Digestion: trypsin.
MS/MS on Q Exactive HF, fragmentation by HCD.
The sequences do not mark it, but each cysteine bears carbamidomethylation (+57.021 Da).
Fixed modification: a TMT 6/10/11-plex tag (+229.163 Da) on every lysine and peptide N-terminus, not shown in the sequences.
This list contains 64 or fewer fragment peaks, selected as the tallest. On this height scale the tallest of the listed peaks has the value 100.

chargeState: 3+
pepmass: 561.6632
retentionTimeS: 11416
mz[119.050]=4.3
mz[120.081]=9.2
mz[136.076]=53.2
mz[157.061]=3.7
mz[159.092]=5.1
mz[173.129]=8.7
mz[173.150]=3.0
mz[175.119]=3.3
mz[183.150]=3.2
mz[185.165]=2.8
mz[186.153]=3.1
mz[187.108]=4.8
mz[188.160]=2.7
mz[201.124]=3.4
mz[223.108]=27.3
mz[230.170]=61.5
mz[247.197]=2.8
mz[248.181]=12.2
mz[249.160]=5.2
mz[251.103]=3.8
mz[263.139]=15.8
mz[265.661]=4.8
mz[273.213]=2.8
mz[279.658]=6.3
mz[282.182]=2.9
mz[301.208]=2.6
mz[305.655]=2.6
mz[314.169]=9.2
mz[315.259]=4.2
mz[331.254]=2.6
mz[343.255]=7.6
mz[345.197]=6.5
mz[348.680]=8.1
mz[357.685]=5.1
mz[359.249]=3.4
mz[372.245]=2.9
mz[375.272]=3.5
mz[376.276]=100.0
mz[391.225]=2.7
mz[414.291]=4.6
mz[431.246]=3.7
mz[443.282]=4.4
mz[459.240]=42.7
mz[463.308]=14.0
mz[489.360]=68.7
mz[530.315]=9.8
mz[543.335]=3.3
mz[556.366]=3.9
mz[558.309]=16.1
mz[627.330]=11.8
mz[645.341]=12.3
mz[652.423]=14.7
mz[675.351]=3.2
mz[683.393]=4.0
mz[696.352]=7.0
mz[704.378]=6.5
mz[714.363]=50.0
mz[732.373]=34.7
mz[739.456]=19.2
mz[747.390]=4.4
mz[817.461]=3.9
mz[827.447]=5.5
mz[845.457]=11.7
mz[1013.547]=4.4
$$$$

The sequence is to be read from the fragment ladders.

Precursor m/z 561.6632 at 3+ works out to 1681.968 Da neutral mass.

y series, C-terminal residue first, counted from water plus a proton (19.018):
y1 376.276: +357.258 = K(+229.16)
y2 489.360: +113.084 = L/I
y3 652.423: +163.063 = Y
y4 739.456: +87.033 = S
Delta mass, final y ion to intact peptide (MH+): 943.52 = an open gap

b series, N-terminal residue first, counted from a proton (1.007):
b1 345.197: +344.190 = D with the terminal +229.16
b2 459.240: +114.043 = N
b3 558.309: +99.069 = V
b4 645.341: +87.032 = S
b5 732.373: +87.032 = S
b6 845.457: +113.084 = L/I

Between the cleavages of b 845.457 and y 739.456, by the precursor mass: 99.07 = V

The matched sequence, DNVSSLVSYLK, has a theoretical mass of 1681.966 Da. The ladders do not distinguish L from I.

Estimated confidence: 99%
Interpreted peaks: 376.276: y1, 489.360: y2, 230.170: whole tag, 136.076: Imm-Y, 714.363: b5-H2O, 459.240: b2, 732.373: b5, 223.108: int SY-CO, 739.456: y4, 558.309: b3, 652.423: y3, 645.341: b4, 627.330: b4-H2O, 845.457: b6, 530.315: a3, 173.129: int SL-CO, 345.197: b1, 704.378: a5, 827.447: b6-H2O, 187.108: int VS, 1013.547: b8-H2O, 817.461: a6, 251.103: int SY, 431.246: a2, 201.124: int SL, 359.249: y1-NH3